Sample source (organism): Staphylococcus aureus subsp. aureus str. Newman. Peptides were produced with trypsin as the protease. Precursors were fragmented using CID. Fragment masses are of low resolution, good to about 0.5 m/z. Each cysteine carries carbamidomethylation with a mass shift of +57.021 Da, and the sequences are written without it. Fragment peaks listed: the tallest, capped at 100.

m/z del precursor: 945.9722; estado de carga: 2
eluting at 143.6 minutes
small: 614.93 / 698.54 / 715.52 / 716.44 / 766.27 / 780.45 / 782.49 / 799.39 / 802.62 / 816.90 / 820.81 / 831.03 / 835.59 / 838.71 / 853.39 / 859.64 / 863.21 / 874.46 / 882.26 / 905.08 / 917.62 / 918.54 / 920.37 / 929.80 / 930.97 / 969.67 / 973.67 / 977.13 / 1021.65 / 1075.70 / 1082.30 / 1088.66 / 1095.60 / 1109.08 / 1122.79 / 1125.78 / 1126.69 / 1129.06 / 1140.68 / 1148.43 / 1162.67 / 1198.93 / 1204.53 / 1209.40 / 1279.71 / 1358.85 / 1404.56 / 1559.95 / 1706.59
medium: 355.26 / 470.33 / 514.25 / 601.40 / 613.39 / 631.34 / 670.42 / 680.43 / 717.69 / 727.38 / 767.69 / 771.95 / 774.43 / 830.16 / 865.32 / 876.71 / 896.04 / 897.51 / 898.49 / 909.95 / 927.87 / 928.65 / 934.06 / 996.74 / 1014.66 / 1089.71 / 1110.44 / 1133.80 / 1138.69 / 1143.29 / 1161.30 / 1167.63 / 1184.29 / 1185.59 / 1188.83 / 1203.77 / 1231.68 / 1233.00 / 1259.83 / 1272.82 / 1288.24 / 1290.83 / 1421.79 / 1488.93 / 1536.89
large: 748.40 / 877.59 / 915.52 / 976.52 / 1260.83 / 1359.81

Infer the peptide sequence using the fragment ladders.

A neutral mass of 1889.930 Da follows from the precursor at m/z 945.9722 with charge 2+.

y ions in order from the C-terminus, measured from water plus a proton (19.018):
y(n) 355.26: +336.24 = a gap that this step does not resolve
y(n) 470.33: +115.07 = D
y(n) 601.40: +131.07 = M
y(n) 748.40: +147.00 = F
y(n) 877.59: +129.19 = E
y(n) 976.52: +98.93 = V
y(n) 1089.71: +113.19 = L/I
y(n) 1203.77: +114.06 = N
y(n) 1260.83: +57.06 = G
y(n) 1359.81: +98.98 = V
y(n) 1488.93: +129.12 = E
y(n) 1559.95: +71.02 = A
What is left from the last y ion to MH+: 330.99 = a gap that this step does not resolve

Reading from the N-terminal end, the b series starts at a proton (1.007):
b(n) 631.34: +630.33 = a gap that this step does not resolve
b(n) 802.62: +171.28 = a gap (could be G + N, in either order)
b(n) 915.52: +112.90 = L/I
b(n) 1014.66: +99.14 = V
b(n) 1290.83: +276.17 = a gap (could be E + F, or E + M(+15.99), or L/I + Y, in either order)
b(n) 1421.79: +130.96 = M
b(n) 1536.89: +115.10 = D
From the final b ion to the whole peptide (MH+ minus water): 336.04 = a gap that this step does not resolve

These singly charged ions give only part of the sequence: <330.99>AEVGNLVEFMD<336.24>. Leu and Ile weigh the same, so both are written L.

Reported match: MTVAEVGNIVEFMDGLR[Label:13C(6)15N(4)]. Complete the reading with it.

330.99: MTV, 331.157 by calculation
336.24: GLR[Label:13C(6)15N(4)], 336.215 by calculation
The whole peptide comes to 1889.925 Da, against 1889.930 measured.

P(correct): 99%
Ion assignments:
m/z 1260.83: y_11
m/z 976.52: y_8
m/z 877.59: y_7
m/z 915.52: b_9
m/z 748.40: y_6
m/z 1359.81: y_12
m/z 1203.77: y_10
m/z 897.51: b_9-18
m/z 601.40: y_5
m/z 1089.71: y_9
m/z 613.39: b_6-18
m/z 1014.66: b_10
m/z 996.74: b_10-18
m/z 898.49: b_9-18 M+1
m/z 355.26: y_3
m/z 1488.93: y_13
m/z 830.16: y_15^2
m/z 680.43: y_12^2
m/z 1272.82: b_12-18
m/z 1536.89: b_14
m/z 514.25: b_5-18
m/z 1290.83: b_12
m/z 631.34: b_6
m/z 670.42: b_7-18
m/z 470.33: y_4
m/z 1421.79: b_13
m/z 1125.78: b_11-18
m/z 1559.95: y_14
m/z 780.45: y_14^2
m/z 859.64: y_7-18
m/z 802.62: b_8